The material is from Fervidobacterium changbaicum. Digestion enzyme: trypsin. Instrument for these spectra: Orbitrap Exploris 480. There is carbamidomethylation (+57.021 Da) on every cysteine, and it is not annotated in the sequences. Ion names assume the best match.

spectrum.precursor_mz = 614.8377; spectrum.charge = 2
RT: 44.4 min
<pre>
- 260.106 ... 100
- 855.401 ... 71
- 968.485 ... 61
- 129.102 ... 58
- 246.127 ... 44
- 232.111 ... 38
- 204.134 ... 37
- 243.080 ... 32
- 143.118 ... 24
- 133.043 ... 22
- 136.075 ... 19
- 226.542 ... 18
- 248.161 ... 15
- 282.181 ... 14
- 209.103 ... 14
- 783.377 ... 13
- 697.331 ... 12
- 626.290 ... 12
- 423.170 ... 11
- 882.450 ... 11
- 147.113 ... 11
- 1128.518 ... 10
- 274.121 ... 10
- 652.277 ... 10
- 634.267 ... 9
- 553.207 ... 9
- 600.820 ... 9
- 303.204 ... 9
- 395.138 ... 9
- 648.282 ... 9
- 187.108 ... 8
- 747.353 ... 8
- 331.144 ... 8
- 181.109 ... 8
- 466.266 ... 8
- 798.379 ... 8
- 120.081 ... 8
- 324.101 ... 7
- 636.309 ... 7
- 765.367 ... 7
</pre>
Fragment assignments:
mz,ion
147.113,y(1)
248.161,y(2)
209.103,b(2)
636.309,b(6)
783.377,b(7)
882.450,b(8)
129.102,y(1)-H2O
765.367,b(7)-H2O
181.109,a(2)
120.081,Imm-F
Proposed sequence: HADQIAFVVTK (90%)
PTMs: none
Chemical formula: C56H89N15O16
Precursor mass error: -0.3 ppm
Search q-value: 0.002
Order taken from the database: H1-A2, D3-A6